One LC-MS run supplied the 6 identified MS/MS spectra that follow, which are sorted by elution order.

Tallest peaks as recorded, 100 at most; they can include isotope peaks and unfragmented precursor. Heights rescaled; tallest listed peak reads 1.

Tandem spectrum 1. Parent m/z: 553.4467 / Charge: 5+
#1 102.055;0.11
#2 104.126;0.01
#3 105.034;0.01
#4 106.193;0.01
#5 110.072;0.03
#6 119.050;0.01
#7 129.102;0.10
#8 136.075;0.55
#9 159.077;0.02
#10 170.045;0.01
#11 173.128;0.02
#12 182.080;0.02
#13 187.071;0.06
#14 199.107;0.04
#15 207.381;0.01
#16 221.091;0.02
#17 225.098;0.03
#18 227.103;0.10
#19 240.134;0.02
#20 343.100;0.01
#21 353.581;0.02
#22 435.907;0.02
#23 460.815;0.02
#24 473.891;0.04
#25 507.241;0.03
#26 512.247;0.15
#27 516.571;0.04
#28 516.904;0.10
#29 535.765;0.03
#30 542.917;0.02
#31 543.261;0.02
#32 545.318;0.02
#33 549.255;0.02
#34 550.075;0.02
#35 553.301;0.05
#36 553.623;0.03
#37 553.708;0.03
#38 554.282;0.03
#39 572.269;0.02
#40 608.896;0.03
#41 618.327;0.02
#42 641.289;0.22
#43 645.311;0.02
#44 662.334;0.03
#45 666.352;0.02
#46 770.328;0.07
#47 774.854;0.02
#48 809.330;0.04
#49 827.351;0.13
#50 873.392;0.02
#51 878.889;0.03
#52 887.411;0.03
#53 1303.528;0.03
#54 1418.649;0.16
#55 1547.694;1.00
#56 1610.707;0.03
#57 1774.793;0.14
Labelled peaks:
| m/z | ion |
|---|---|
| 182.080 | y1 |
| 512.247 | y4 |
| 641.289 | y5 |
| 770.328 | y6 |
| 827.351 | y7 |
| 225.098 | b2 |
| 645.311 | b11^2 |
| 1418.649 | b12 |
| 1547.694 | b13 |
| 516.571 | b13^3 |
| 887.411 | b15^2 |
| 809.330 | y7-H2O |
| 572.269 | b10-NH3^2 |
| 878.889 | b15-NH3^2 |
| 159.077 | internal AS |
| 187.071 | internal GE |
| 199.107 | internal EP-CO |
| 221.091 | internal YG |
| 227.103 | internal EP |
| 102.055 | imm. E |
| 110.072 | imm. H |
| 136.075 | imm. Y |
Suggested sequence: SHHLAHYRASEEEPEYGEESRSY
How sure: very likely, 90%
Calculated monoisotopic mass: 2762.1957 Da
Share of listed intensity explained: 73%
Backbone bonds with an ion: 10 of 22
Taxon: Mus musculus

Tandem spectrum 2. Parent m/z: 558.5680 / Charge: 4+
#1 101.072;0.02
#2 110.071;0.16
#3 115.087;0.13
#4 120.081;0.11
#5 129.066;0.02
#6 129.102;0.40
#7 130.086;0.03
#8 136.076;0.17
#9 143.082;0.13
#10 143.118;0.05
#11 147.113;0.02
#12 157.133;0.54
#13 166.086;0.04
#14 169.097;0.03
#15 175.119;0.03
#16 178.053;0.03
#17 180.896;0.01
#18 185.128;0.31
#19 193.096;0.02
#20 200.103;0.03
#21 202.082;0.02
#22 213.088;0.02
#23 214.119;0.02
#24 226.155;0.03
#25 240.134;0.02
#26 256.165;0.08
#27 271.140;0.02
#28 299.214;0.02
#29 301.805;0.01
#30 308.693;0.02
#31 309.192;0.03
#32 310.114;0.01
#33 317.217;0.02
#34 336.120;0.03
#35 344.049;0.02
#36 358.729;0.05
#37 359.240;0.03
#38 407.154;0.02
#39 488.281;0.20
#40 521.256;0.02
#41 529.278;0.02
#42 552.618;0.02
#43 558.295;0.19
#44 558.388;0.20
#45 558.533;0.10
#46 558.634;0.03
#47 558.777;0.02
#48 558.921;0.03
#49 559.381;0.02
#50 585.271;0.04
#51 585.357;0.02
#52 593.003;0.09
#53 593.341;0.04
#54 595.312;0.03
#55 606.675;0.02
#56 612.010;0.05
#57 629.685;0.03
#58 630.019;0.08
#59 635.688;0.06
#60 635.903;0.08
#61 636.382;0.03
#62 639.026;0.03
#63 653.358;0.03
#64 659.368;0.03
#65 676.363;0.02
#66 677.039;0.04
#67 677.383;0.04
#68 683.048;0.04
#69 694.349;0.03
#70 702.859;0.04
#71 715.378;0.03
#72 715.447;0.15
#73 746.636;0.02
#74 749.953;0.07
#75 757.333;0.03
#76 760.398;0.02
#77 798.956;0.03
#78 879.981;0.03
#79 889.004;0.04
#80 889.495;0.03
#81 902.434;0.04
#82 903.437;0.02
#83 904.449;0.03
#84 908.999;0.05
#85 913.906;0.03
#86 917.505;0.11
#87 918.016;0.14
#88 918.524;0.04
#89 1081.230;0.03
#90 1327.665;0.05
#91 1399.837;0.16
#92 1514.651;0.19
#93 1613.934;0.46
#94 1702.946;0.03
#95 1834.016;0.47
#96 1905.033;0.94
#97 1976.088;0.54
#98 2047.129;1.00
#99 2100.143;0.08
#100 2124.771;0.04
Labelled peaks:
| m/z | ion |
|---|---|
| 147.113 | y1 |
| 317.217 | y3 |
| 635.903 | y11^2 |
| 1399.837 | y12 |
| 749.953 | y13^2 |
| 1613.934 | y14 |
| 889.004 | y15^2 |
| 593.003 | y15^3 |
| 1834.016 | y16 |
| 917.505 | y16^2 |
| 612.010 | y16^3 |
| 635.688 | y17^3 |
| 1976.088 | y18 |
| 659.368 | y18^3 |
| 2047.129 | y19 |
| 683.048 | y19^3 |
| 185.128 | b2 |
| 256.165 | b3 |
| 129.102 | y1-H2O |
| 130.086 | y1-NH3 |
| 798.956 | y14-NH3^2 |
| 908.999 | y16-NH3^2 |
| 309.192 | b4-H2O |
| 157.133 | a2 |
| 101.072 | internal AG-CO |
| 115.087 | internal AA-CO |
| 129.066 | internal AG |
| 143.082 | internal AA |
| 200.103 | internal AAG |
| 202.082 | internal NS |
| 214.119 | internal AAA |
| 271.140 | internal AAAG |
| 336.120 | internal GYD |
| 407.154 | internal AGYD |
| 136.076 | imm. Y |
| 593.341 | y15^3 13C |
Suggested sequence: ALAAAGYDVEKNNSRIKLGLK
How sure: near certain, 99%
Calculated monoisotopic mass: 2230.2434 Da
Share of listed intensity explained: 57%
Backbone bonds with an ion: 11 of 20

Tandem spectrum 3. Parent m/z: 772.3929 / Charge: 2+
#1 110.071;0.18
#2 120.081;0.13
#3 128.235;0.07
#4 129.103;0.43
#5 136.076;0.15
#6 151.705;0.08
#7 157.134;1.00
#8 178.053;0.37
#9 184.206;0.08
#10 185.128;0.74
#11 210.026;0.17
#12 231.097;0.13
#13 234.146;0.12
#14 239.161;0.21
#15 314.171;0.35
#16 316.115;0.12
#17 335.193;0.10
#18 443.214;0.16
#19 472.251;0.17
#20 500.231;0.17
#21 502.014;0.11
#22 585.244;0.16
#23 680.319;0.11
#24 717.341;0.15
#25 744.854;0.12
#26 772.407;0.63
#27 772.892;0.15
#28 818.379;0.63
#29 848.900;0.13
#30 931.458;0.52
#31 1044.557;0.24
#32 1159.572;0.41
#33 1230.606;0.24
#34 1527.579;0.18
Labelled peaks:
| m/z | ion |
|---|---|
| 234.146 | y2 |
| 335.193 | y3 |
| 472.251 | y4 |
| 717.341 | y6 |
| 818.379 | y7 |
| 931.458 | y8 |
| 1044.557 | y9 |
| 1159.572 | y10 |
| 1230.606 | y11 |
| 680.319 | y12^2 |
| 185.128 | b2 |
| 314.171 | b3 |
| 500.231 | b5 |
| 129.103 | y1-H2O |
| 157.134 | a2 |
| 316.115 | internal EAD |
| 110.071 | imm. H |
Suggested sequence: ALEADLLTNMHTSK
How sure: near certain, 99%
Calculated monoisotopic mass: 1542.7712 Da
Share of listed intensity explained: 65%
Backbone bonds with an ion: 10 of 13
Taxon: Mus musculus

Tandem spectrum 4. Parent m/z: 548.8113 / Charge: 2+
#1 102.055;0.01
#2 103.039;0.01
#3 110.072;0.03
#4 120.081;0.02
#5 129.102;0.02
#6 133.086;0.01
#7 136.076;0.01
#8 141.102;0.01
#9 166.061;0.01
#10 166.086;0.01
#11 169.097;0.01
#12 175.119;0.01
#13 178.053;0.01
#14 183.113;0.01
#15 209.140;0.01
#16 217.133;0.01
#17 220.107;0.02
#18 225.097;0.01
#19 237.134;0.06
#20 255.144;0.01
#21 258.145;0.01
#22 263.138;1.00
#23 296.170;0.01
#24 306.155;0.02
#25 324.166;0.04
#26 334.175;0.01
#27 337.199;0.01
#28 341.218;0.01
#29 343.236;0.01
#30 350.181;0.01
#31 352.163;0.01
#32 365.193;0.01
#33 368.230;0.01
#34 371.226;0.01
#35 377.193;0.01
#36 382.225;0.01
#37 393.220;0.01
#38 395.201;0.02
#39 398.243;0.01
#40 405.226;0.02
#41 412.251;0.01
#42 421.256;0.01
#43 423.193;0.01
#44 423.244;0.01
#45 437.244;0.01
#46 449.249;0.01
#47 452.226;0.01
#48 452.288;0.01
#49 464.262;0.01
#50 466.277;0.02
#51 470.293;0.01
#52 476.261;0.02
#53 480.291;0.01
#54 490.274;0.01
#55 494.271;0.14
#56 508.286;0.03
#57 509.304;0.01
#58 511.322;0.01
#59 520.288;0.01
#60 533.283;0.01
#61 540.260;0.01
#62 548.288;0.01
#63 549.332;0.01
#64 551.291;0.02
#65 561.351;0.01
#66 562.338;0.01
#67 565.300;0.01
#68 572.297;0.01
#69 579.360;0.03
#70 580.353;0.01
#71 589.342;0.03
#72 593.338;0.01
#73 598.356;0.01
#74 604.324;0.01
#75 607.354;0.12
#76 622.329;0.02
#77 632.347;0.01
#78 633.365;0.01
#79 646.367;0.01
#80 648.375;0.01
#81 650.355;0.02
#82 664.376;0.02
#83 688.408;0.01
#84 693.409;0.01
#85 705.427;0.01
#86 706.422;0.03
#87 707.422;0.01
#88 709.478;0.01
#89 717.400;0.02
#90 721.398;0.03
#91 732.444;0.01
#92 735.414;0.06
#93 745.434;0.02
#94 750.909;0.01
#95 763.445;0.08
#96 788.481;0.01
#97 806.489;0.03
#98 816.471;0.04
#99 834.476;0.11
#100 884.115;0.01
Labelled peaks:
| m/z | ion |
|---|---|
| 166.086 | y1 |
| 263.138 | y2 |
| 334.175 | y3 |
| 237.134 | b2 |
| 324.166 | b3 |
| 494.271 | b5 |
| 607.354 | b6 |
| 706.422 | b7 |
| 763.445 | b8 |
| 382.225 | b8^2 |
| 834.476 | b9 |
| 306.155 | b3-H2O |
| 405.226 | b4-H2O |
| 476.261 | b5-H2O |
| 589.342 | b6-H2O |
| 688.408 | b7-H2O |
| 745.434 | b8-H2O |
| 816.471 | b9-H2O |
| 209.140 | a2 |
| 296.170 | a3 |
| 466.277 | a5 |
| 579.360 | a6 |
| 806.489 | a9 |
| 141.102 | internal AP-CO |
| 169.097 | internal AP |
| 225.097 | internal HS |
| 258.145 | internal SVA |
| 341.218 | internal AIVG |
| 371.226 | internal SVAI |
| 395.201 | internal HSVA |
| 110.072 | imm. H |
| 120.081 | imm. F |
| 707.422 | b7 13C |
Suggested sequence: VHSVAIVGAPF
How sure: near certain, 99%
Calculated monoisotopic mass: 1095.6077 Da
Share of listed intensity explained: 79%
Backbone bonds with an ion: 8 of 10
Taxon: Mus musculus

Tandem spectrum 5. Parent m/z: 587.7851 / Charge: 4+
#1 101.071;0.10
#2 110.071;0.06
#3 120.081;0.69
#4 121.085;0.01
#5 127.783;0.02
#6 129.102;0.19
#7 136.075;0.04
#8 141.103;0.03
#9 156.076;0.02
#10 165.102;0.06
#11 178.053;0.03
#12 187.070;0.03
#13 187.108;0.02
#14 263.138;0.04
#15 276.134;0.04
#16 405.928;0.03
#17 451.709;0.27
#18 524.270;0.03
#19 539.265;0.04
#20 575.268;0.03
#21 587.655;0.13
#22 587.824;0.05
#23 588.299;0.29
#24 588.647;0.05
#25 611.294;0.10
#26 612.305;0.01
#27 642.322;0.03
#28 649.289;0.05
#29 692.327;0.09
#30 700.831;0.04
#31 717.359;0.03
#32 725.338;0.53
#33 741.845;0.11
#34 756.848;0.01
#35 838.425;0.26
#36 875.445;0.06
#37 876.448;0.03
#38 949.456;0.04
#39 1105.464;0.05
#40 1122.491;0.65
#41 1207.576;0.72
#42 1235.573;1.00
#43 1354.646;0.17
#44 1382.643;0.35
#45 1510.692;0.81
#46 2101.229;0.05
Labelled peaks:
| m/z | ion |
|---|---|
| 524.270 | y3 |
| 611.294 | y4 |
| 725.338 | y5 |
| 838.425 | y6 |
| 642.322 | y10^2 |
| 451.709 | b8^2 |
| 1122.491 | b10 |
| 1235.573 | b11 |
| 1382.643 | b12 |
| 1510.692 | b13 |
| 949.456 | y7-NH3 |
| 156.076 | b3-NH3^2 |
| 1105.464 | b10-NH3 |
| 1207.576 | a11 |
| 1354.646 | a12 |
| 276.134 | internal FQ |
| 101.071 | imm. Q |
| 120.081 | imm. F |
| 136.075 | imm. Y |
| 121.085 | imm. F 13C |
Suggested sequence: NRGDRSTDYGIFQINSRYW
How sure: near certain, 99%
Calculated monoisotopic mass: 2347.1094 Da
Share of listed intensity explained: 79%
Backbone bonds with an ion: 9 of 18
Taxon: Mus musculus

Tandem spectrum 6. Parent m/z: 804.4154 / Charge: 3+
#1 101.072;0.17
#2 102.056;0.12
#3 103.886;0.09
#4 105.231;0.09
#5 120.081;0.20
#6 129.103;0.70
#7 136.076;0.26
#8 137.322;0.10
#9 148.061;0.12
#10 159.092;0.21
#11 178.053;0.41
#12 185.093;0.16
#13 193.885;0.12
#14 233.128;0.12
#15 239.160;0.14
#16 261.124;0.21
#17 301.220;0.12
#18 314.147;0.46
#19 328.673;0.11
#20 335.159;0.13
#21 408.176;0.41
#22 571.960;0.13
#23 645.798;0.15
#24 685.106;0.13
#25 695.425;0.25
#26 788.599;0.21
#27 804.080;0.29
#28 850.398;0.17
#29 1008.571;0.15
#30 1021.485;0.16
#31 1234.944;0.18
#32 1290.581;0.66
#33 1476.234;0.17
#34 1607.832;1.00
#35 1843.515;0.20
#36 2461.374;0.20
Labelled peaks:
| m/z | ion |
|---|---|
| 148.061 | y1 |
| 408.176 | y3 |
| 850.398 | y7 |
| 1290.581 | y11 |
| 645.798 | y11^2 |
| 314.147 | b3 |
| 1008.571 | b9 |
| 695.425 | internal PKVAWI |
| 101.072 | imm. Q |
| 102.056 | imm. E |
| 136.076 | imm. Y |
| 159.092 | imm. W |
Suggested sequence: ANQIPKVAWIPDVESRQAPYE
How sure: very likely, 90%
Calculated monoisotopic mass: 2410.2281 Da
Share of listed intensity explained: 37%
Backbone bonds with an ion: 6 of 20
Taxon: Mus musculus

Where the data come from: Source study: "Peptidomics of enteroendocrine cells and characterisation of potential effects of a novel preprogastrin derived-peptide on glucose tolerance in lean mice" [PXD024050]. This one is from Mus musculus. Peptides analyzed as is, no protease digest. Acquisition instrument: Q Exactive.